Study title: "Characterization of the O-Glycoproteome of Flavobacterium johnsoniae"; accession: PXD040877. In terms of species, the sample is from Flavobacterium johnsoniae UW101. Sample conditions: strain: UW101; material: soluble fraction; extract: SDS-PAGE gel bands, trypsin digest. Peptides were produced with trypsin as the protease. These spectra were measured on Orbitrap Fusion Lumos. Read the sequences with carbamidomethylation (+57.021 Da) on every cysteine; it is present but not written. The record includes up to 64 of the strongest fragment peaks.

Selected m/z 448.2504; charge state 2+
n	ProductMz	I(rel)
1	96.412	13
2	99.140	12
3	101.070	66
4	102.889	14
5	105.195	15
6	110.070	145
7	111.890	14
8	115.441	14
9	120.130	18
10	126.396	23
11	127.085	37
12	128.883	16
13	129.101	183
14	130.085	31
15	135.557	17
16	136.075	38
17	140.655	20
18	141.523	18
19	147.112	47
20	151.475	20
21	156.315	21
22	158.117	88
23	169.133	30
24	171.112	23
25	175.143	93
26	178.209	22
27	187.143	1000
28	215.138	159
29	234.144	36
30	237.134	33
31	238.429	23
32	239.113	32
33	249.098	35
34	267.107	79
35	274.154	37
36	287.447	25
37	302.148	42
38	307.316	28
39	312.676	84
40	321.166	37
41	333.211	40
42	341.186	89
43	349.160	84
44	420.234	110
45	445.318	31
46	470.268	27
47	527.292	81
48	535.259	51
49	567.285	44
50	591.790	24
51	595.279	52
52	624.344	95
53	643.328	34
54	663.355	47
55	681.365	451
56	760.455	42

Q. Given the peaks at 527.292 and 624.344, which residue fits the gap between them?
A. Gap of 97.052 observed, consistent with residue mass 97.053 for proline (P).

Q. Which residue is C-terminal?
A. That is lysine (K).

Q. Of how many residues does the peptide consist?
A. The peptide is 9 residues long.

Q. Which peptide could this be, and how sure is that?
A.
  TLGPGHVSK, probability 99%

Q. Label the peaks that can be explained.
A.
- 110.070: H immonium
- 129.101: y(1)-H2O
- 130.085: y(1)-NH3
- 147.112: y(1)
- 171.112: internal LG
- 187.143: a(2)
- 215.138: b(2)
- 234.144: y(2)
- 237.134: internal HV
- 312.676: y(6)++
- 333.211: y(3)
- 341.186: y(7)++
- 349.160: internal GPGH
- 470.268: y(4)
- 527.292: y(5)
- 624.344: y(6)
- 663.355: y(7)-H2O
- 681.365: y(7)

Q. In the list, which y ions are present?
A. y1, y2, y3, y4, y5, y6 and y7.

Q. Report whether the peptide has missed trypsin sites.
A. Count: 0.

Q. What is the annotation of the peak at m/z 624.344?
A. The peak at m/z 624.344 is assigned to y(6), which represents the last 6 residues (PGHVSK), charge 1+.